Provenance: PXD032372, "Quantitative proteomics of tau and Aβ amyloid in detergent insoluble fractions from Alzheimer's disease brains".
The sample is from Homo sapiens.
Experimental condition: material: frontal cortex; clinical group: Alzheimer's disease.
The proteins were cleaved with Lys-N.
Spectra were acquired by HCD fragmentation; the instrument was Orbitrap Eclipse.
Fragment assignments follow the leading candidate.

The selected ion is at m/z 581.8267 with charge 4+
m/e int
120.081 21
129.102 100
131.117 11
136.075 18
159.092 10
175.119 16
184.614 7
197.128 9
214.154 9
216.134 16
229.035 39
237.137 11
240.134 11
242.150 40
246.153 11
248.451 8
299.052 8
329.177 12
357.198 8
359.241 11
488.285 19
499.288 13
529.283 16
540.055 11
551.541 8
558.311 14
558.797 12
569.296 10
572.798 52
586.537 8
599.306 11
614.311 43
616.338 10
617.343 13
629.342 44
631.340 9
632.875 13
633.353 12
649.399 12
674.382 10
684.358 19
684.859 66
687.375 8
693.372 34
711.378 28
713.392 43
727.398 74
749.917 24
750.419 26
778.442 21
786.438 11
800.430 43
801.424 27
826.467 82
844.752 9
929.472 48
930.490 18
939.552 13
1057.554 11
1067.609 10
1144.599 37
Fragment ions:
175.119  y1
214.154  int. LQ-CO
216.134  int. SK
240.134  b2-H2O
242.150  int. LQ
246.153  y2
357.198  y6++
359.241  y3
488.285  y4
499.288  b5
529.283  y9++
572.798  y10++
599.306  y5-NH3
614.311  b6
616.338  y5
629.342  y11++
684.358  y12-H2O++
684.859  y12-NH3++
693.372  y12++
713.392  y6
727.398  b7
749.917  y13++
750.419  y13++ 13C
800.430  y7
826.467  b8
929.472  y8
939.552  b9
1057.554  y9
1067.609  b10
1144.599  y10
Matches:
* KEIGADLVLQISKESPQEIAR [99%]
PTMs: none | Calculated monoisotopic mass: 2323.2747 Da | Error: +1.3 ppm | Intensity explained: 63% | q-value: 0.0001 | From protein: Sorbitol dehydrogenase (SORD, Q00796) | Residues: 214-234 | Measured neutral mass: 2323.278 Da | Order taken from the database: K1-A5